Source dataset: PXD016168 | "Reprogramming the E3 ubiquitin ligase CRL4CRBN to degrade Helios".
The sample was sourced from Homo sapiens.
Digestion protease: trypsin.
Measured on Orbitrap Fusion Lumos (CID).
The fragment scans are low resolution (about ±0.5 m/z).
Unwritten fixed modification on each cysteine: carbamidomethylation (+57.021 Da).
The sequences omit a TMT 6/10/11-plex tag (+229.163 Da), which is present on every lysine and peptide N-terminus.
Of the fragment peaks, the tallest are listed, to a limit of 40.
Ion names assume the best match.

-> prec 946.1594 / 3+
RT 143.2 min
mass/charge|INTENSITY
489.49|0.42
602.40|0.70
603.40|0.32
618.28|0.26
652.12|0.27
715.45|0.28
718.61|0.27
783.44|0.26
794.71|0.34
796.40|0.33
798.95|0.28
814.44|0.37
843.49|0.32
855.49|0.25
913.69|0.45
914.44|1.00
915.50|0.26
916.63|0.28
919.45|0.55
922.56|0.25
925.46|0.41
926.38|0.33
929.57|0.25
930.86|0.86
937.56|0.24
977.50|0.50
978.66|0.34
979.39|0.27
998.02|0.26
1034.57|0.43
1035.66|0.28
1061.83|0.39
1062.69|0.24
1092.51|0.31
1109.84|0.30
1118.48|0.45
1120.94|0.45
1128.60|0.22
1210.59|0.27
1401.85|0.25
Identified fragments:
y7	783.44
y9	977.50
y9++	489.49
y10	1034.57
y13++	718.61
b6	919.45
b10++	652.12
b11	1401.85
b12++	794.71
b15++	930.86
b16++	979.39
y9 M+1	978.66
y10 M+1	1035.66
Best candidate: YTQPSLPSQAVWSQGPPPPPPYGR
Confidence: uncertain
Alternatives: none
Neutral mass: 2835.456 Da